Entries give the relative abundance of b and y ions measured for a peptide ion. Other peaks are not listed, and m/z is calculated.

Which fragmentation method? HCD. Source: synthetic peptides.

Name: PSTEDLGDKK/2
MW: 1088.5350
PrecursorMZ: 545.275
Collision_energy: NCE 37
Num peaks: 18
147.113 29 y_1
185.092 42 b_2
275.208 82 y_2
286.140 14 b_3
390.235 9 y_3
415.182 11 b_4
447.256 32 y_4
453.232 3 y_8²⁺
496.748 4 y_9²⁺
530.209 29 b_5
560.340 44 y_5
643.293 2 b_6
675.367 34 y_6
804.410 23 y_7
815.342 11 b_8
905.457 55 y_8
943.437 1 b_9
992.490 100 y_9

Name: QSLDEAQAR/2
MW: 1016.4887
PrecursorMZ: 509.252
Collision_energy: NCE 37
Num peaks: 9
175.119 46 y_1
216.098 8 b_2
246.156 19 y_2
374.215 20 y_3
445.252 75 y_4
574.294 53 y_5
689.321 100 y_6
802.405 55 y_7
889.437 29 y_8

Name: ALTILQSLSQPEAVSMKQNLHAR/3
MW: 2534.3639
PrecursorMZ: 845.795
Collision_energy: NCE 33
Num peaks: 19
175.119 29 y_1
185.128 58 b_2
246.156 9 y_2
286.176 85 b_3
383.215 19 y_3
399.260 30 b_4
610.342 19 y_5
627.840 10 y_11²⁺
738.401 22 y_6
740.888 100 y_13²⁺
848.433 47 y_15²⁺
866.495 16 y_7
904.975 17 y_16²⁺
948.491 49 y_17²⁺
1012.521 24 y_18²⁺
1069.063 26 y_19²⁺
1084.568 50 y_9
1183.636 28 y_10
1480.769 81 y_13

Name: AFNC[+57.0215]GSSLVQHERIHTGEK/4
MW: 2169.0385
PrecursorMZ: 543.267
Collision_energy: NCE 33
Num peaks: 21
147.113 70 y_1
219.113 40 b_2
276.155 13 y_2
333.177 21 y_3
434.225 28 y_4
485.259 15 y_8²⁺
511.943 12 y_13³⁺
540.953 14 y_14³⁺
553.789 28 y_9²⁺
559.960 15 y_15³⁺
571.283 19 y_5
613.297 23 b_16³⁺
613.304 23 y_16³⁺
617.818 37 y_10²⁺
667.352 71 y_11²⁺
684.367 22 y_6
723.894 31 y_12²⁺
767.410 58 y_13²⁺
810.926 45 y_14²⁺
839.437 100 y_15²⁺
919.452 17 y_16²⁺